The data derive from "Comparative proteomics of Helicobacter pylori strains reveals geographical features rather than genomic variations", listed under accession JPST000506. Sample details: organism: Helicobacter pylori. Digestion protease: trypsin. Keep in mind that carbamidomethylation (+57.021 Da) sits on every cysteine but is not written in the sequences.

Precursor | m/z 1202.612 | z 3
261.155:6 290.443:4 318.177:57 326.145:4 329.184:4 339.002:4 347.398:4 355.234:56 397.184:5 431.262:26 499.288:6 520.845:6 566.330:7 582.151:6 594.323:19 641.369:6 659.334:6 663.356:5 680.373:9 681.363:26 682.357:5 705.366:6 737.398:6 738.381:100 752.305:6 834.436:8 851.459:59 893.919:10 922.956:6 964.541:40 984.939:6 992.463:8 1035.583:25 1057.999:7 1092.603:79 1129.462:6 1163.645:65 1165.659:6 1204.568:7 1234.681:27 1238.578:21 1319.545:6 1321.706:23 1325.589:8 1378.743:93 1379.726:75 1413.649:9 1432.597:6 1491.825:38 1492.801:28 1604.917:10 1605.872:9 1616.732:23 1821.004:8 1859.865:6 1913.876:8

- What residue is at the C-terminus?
  That is lysine (K).

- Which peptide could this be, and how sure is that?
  {"LIQPNNGGGGSNESSGFGLGSAILGSAAGAILGSYIGNK": 0.99}

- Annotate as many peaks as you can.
  261.155 is y2 +NK, 318.177 is y3 +G, 431.262 is y4 +I, 594.323 is y5 +Y, 681.363 is y6 +S, 738.381 is y7 +G, 851.459 is y8 +L, 964.541 is y9 +I, 1035.583 is y10 +A, 1092.603 is y11 +G, 1163.645 is y12 +A, 1234.681 is y13 +A, 1321.706 is y14 +S, 1378.743 is y15 +G, 1491.825 is y16 +L, 1604.917 is y17 +I, 355.234 is b3 +LIQ, 566.330 is b5 +PN, 680.373 is b6 +N, 737.398 is b7 +G, 1238.578 is b13, 1325.589 is b14 +S, 1616.732 is b17 +SGF, 834.436 is y8-NH3, 663.356 is b6-NH3, 1913.876 is b21-NH3, 326.145 is int PNN, 329.184 is int LGSA

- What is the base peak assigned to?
  m/z 738.381 represents y7, namely the last 7 residues (GSYIGNK), charge 1+.